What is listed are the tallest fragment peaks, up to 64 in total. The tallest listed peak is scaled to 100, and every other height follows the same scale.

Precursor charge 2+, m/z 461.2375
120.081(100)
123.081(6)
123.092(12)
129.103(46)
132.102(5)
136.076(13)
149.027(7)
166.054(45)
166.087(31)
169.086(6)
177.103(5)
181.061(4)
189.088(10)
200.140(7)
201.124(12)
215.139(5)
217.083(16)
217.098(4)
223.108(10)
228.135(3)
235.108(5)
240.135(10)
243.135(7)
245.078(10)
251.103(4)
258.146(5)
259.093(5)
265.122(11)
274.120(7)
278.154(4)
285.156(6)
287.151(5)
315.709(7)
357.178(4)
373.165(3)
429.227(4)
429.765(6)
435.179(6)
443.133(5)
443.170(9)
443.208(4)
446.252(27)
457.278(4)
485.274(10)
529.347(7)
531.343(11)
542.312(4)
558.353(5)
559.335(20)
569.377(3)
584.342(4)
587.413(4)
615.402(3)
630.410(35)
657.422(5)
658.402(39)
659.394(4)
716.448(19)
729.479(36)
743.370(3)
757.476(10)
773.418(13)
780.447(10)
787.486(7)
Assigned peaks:
166.087 → y1 +F
223.108 → y2 +G
258.146 → b2 +KE
485.274 → b4 +NL
584.342 → b5 +V
240.135 → b2-18
457.278 → a4
357.178 → int(ENL)
120.081 → immonium F
Best match: KENLVDGF (prob. 0.98)
Matched intensity: 23%; Bond coverage: 5 of 7; From protein: Negative elongation factor E (NELFE, P18615)

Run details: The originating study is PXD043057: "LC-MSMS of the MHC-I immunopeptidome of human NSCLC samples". The biological material was derived from Homo sapiens. Sample conditions: material: lung tumor tissue; clinical group: non-small cell lung carcinoma; extract: MHC class I immunoprecipitation (W6/32), eluted peptides. No protease was used to prepare these peptides. Analysis was carried out on orbitrap.